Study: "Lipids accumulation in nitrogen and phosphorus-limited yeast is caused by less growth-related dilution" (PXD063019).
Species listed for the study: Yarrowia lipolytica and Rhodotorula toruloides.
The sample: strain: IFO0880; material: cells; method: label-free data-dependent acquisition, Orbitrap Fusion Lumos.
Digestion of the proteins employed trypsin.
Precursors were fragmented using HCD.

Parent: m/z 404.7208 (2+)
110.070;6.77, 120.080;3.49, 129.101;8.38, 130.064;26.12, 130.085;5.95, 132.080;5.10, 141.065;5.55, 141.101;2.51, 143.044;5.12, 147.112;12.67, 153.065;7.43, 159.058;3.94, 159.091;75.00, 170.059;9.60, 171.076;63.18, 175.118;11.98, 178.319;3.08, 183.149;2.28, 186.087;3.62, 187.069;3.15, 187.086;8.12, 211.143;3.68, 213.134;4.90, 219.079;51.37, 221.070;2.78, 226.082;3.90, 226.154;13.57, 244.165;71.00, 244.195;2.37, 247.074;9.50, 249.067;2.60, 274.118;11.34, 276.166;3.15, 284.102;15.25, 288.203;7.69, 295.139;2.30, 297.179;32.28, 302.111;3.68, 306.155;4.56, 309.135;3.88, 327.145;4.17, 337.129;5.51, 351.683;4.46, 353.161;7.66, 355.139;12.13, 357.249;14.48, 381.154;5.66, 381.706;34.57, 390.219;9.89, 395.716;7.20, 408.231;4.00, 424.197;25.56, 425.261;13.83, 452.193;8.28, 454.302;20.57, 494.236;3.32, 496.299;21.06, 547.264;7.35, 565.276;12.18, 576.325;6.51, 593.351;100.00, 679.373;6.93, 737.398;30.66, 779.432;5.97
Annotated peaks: {"y1-H2O+": 129.101, "y1-NH3+": 130.085, "a2+": 141.065, "y1+": 147.112, "imm(W)": 159.091, "y2-H2O+": 226.154, "y2+": 244.165, "a3+": 327.145, "b3-H2O+": 337.129, "b3+": 355.139, "y3+": 357.249, "internal D(-h2o)WP": 381.154, "precursor-H2O++": 395.716, "a4+": 424.197, "b4+": 452.193, "y4+": 454.302, "internal D(-h2o)WPL": 494.236, "b5-H2O+": 547.264, "b5+": 565.276, "y6+": 737.398}
Call: AD(-h2o)WPLPK, probability 85%
Formula: C40H57N9O9; Calculated monoisotopic mass: 807.4279 Da; Share of listed intensity explained: 39%; Cleavages seen: 5 of 6; Precursor neutral mass: 807.427 Da; Order not shown by the fragments: D2-W3